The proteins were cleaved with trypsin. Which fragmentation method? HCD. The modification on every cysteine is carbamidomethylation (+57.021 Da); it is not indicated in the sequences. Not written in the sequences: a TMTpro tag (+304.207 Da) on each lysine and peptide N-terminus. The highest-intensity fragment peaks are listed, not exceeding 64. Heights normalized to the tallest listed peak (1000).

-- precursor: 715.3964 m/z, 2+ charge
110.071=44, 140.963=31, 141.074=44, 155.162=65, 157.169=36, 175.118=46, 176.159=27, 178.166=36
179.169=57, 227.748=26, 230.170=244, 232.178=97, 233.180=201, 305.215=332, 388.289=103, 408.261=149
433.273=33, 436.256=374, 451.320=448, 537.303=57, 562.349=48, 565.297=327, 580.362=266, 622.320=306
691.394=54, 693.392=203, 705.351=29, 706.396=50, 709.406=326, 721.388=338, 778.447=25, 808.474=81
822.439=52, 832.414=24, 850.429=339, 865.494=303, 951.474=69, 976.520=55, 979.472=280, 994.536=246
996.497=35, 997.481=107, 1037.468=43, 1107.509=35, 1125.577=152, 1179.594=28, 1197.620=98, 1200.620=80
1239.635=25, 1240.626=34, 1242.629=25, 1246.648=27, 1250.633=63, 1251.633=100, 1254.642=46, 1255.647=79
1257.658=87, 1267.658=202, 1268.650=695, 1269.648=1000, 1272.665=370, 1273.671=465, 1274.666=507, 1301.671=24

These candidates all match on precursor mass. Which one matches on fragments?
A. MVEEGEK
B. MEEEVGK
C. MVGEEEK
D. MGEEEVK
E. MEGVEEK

E, peptide MEGVEEK.

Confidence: near certain
Peak annotations: 451.320 is y1; 436.256 is b1; 850.429 is b5; 721.388 is b4; 305.215 is tag ion; 565.297 is b2; 709.406 is y3; 622.320 is b3; 865.494 is y5; 979.472 is b6; 580.362 is y2; 994.536 is y6; 693.392 is a4; 408.261 is a1; 808.474 is y4; 951.474 is a6; 537.303 is a2; 976.520 is y6-H2O; 691.394 is y3-H2O; 822.439 is a5; 706.396 is precursor-H2O^2; 562.349 is y2-H2O; 832.414 is b5-H2O